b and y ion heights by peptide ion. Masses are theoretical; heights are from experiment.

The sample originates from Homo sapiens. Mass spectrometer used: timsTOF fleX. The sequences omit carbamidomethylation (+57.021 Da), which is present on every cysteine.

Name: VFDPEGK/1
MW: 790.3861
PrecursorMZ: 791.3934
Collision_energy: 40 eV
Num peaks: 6
430.230 999 y4
459.224 470 b4
545.257 743 y5
588.266 205 b5
645.288 666 b6
692.325 914 y6

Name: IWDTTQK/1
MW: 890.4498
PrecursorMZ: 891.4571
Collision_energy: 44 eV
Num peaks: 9
300.171 635 b2
376.219 703 y3
415.198 694 b3
477.267 525 y4
516.245 457 b4
592.294 999 y5
617.293 440 b5
745.352 491 b6
778.373 305 y6

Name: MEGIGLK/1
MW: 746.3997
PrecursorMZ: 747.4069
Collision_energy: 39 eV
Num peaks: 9
261.090 361 b2
317.218 518 y3
318.112 823 b3
430.302 999 y4
431.196 481 b4
487.324 805 y5
488.217 953 b5
601.301 592 b6
616.366 537 y6

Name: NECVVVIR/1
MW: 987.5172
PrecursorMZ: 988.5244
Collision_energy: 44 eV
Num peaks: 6
404.123 999 b3
486.340 911 y4
503.192 561 b4
602.260 683 b5
701.329 824 b6
745.439 579 y6

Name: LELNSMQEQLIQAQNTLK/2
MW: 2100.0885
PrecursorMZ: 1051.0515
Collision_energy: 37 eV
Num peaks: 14
361.245 863 y3
470.261 235 b4
557.293 920 b5
603.346 300 y5
674.383 571 y6
688.333 143 b6
802.442 885 y7
816.392 571 b7
915.526 300 y8
945.435 264 b8
1028.610 999 y9
1285.711 328 y11
1299.661 264 b11
1413.770 314 y12

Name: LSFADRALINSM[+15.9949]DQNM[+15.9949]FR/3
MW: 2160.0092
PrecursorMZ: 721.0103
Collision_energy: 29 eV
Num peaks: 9
419.229 275 b4
437.743 867 b8²⁺
494.285 470 b9²⁺
587.734 296 y9²⁺
644.276 465 y10²⁺
874.478 999 b8
907.420 581 y15²⁺
987.562 439 b9
1174.462 322 y9

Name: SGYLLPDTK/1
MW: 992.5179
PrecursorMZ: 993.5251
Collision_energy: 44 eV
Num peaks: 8
248.160 565 y2
421.208 283 b4
460.240 999 y4
534.292 716 b5
573.324 556 y5
686.408 669 y6
746.372 254 b7
849.472 528 y7

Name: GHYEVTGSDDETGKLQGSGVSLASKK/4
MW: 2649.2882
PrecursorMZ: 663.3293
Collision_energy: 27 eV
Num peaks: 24
358.151 647 b3
362.240 999 y3
416.185 336 b8²⁺
487.194 778 b4
531.212 868 b10²⁺
546.361 360 y5
586.262 614 b5
595.733 688 b11²⁺
633.393 753 y6
687.310 679 b6
730.925 557 y15²⁺
732.461 336 y7
738.815 459 b14²⁺
744.331 598 b7
795.358 516 b15²⁺
852.960 442 y17²⁺
859.387 663 b16²⁺
887.898 917 b17²⁺
910.473 786 y18²⁺
933.536 360 y10
959.924 426 b19²⁺
982.500 344 y20²⁺
1061.417 491 b10
1061.595 540 y11

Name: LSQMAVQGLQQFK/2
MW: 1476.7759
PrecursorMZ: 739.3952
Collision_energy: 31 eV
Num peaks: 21
294.181 315 y2
329.182 230 b3
422.240 276 y3
460.222 240 b4
531.260 522 b5
550.298 440 y4
630.328 858 b6
663.382 384 y5
720.404 999 y6
758.387 509 b7
815.408 161 b8
848.462 904 y7
928.492 315 b9
947.531 631 y8
1018.568 496 y9
1056.551 102 b10
1149.609 246 y10
1184.609 191 b11
1277.667 158 y11
1331.678 79 b12
1364.699 184 y12